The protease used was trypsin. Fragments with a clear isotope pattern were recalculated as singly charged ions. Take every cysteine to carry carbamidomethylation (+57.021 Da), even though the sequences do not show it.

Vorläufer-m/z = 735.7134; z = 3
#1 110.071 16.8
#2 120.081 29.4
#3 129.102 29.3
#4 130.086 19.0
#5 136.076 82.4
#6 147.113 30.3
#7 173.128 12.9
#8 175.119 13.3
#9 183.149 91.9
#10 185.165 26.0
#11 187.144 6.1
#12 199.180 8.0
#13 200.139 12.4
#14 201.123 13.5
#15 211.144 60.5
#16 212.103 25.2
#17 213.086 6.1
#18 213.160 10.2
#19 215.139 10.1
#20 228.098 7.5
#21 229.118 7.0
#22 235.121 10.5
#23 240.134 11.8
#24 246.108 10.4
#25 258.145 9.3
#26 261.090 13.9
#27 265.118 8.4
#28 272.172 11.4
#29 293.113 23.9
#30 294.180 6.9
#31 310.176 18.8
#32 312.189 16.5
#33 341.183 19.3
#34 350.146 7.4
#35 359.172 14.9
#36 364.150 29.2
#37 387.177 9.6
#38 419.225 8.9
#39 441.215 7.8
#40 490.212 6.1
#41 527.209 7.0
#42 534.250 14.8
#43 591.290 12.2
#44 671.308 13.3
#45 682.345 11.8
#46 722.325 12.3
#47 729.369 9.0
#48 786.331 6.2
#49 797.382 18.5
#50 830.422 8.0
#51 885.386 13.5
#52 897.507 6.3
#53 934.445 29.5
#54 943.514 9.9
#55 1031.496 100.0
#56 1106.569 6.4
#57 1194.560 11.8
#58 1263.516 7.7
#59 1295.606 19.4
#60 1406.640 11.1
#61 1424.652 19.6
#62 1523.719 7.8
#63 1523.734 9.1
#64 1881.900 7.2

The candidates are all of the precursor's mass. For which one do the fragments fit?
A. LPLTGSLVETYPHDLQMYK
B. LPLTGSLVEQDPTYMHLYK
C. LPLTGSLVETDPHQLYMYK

Choice A (LPLTGSLVETYPHDLQMYK). Matches (b and y ions) = 12 for A, 7 for B and 9 for C.

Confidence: confident, 99%
Assignments: {"y_1": 147.113, "y_2": 310.176, "y_3": 441.215, "y_6": 797.382, "y_7": 934.445, "y_8": 1031.496, "y_9": 1194.560, "y_10": 1295.606, "y_11": 1424.652, "y_12": 1523.719, "y_16": 1881.900, "b_2": 211.144, "y_1-H2O": 129.102, "y_1-NH3": 130.086, "y_11-H2O": 1406.640, "a_2": 183.149, "internal-SL-CO": 173.128, "internal-LV-CO": 185.165, "internal-LT-CO": 187.144, "internal-SL": 201.123, "internal-LV": 213.160, "internal-LT": 215.139, "internal-TGS-H2O": 228.098, "internal-VE": 229.118, "internal-PH": 235.121, "internal-GSL-H2O": 240.134, "internal-TGS": 246.108, "internal-GSL": 258.145, "internal-TY": 265.118, "internal-PLT-H2O": 294.180, "internal-PLT": 312.189, "internal-PHD": 350.146, "internal-PHDLQ": 591.290, "internal-PHDLQM": 722.325, "Imm-H": 110.071, "Imm-Y": 136.076}